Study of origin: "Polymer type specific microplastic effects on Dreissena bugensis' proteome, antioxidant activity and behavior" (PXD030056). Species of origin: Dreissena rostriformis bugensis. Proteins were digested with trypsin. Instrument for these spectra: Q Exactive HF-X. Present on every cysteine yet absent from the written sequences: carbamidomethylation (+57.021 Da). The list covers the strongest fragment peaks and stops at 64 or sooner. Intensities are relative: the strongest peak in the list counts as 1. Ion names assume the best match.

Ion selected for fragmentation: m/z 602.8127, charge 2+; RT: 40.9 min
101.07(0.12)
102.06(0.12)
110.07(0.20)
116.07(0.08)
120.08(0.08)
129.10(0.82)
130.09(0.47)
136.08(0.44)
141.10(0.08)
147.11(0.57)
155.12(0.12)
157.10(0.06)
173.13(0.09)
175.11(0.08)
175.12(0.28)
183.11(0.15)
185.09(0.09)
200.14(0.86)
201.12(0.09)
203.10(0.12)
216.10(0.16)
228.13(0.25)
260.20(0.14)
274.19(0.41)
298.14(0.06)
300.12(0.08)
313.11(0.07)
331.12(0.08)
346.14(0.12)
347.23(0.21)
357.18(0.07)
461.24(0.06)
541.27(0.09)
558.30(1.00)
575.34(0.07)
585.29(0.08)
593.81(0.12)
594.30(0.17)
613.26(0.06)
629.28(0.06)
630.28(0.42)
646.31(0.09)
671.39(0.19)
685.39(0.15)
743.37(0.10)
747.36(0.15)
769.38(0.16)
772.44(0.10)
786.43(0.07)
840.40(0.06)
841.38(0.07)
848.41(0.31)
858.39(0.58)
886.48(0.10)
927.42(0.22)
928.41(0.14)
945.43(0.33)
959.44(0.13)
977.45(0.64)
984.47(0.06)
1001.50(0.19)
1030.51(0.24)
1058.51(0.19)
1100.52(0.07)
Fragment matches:
ion	m/z
y1	147.11
y2	260.20
y3	347.23
y5	575.34
b5	630.28
b6	743.37
b7	858.39
b8	945.43
b9	1058.51
y1-H2O	129.10
y1-NH3	130.09
y9-H2O	1030.51
b5-NH3	613.26
b8-H2O	927.42
precursor-H2O²⁺	593.81
precursor-NH3²⁺	594.30
imm Q	101.07
imm E	102.06
Possible sequences:
1. RTQEDLDSLK: very high, 99%
Modified residues: none
Theoretical neutral mass: 1203.6095 Da
Precursor mass error: +1.1 ppm
From protein: Ketoreductase domain-containing protein (DPMN_032497, A0A9D4M4T5)
Protein positions: 40-49
Residues the ladder does not order: R1-D5